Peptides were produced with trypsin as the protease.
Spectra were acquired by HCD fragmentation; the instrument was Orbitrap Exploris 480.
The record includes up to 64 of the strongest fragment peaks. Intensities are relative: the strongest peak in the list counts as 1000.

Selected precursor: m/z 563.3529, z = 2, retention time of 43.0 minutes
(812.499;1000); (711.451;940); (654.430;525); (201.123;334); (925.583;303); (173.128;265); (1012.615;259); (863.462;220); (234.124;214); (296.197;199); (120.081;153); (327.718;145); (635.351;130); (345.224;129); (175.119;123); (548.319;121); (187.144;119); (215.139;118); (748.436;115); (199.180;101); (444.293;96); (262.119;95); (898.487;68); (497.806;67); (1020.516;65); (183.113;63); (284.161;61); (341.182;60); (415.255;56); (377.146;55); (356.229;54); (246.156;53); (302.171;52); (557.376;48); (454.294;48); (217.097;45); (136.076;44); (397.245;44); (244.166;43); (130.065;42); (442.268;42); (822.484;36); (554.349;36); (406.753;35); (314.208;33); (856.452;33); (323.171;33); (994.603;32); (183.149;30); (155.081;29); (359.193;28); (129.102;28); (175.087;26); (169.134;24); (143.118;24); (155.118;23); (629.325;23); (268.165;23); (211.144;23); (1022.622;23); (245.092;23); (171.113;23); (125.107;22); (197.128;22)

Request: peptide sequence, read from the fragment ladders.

With a charge of 2+, the precursor at m/z 563.3529 amounts to 1124.691 Da as a neutral molecule.

Starting from water plus a proton (19.018), the y series reads from the C-terminus:
y1 175.119: +156.101 = R
y2 246.156: +71.037 = A
y3 345.224: +99.068 = V
y4 444.293: +99.069 = V
y5 557.376: +113.083 = L/I
y6 654.430: +97.054 = P
y7 711.451: +57.021 = G
y8 812.499: +101.048 = T
y9 925.583: +113.084 = L/I
y10 1012.615: +87.032 = S
Step from the final y ion to the whole peptide (MH+): 113.08 = L/I

Start at 1.007 (a proton) and follow the b series from the N-terminus:
b2 201.123: +200.116 = possibly L/I + S, or T + V
b3 314.208: +113.085 = L/I
b4 415.255: +101.047 = T

The matching peptide is LSLTGPLVVAR; 1124.692 Da is its calculated mass. The mass differences alone cannot distinguish L from I.

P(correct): 99%
Annotation: 175.119 -> y1+, 246.156 -> y2+, 345.224 -> y3+, 444.293 -> y4+, 557.376 -> y5+, 654.430 -> y6+, 327.718 -> y6++, 711.451 -> y7+, 356.229 -> y7++, 812.499 -> y8+, 406.753 -> y8++, 925.583 -> y9+, 1012.615 -> y10+, 201.123 -> b2+, 314.208 -> b3+, 415.255 -> b4+, 454.294 -> y9-H2O++, 994.603 -> y10-H2O+, 497.806 -> y10-H2O++, 183.113 -> b2-H2O+, 296.197 -> b3-H2O+, 397.245 -> b4-H2O+, 173.128 -> a2+, 554.349 -> prec-H2O++, 143.118 -> int VA-CO, 155.081 -> int GP, 171.113 -> int VA, 183.149 -> int PL-CO, 187.144 -> int LT-CO, 197.128 -> int LT-H2O, 211.144 -> int PL, 215.139 -> int LT, 268.165 -> int GPL, 284.161 -> int SLT-H2O, 302.171 -> int SLT, 359.193 -> int SLTG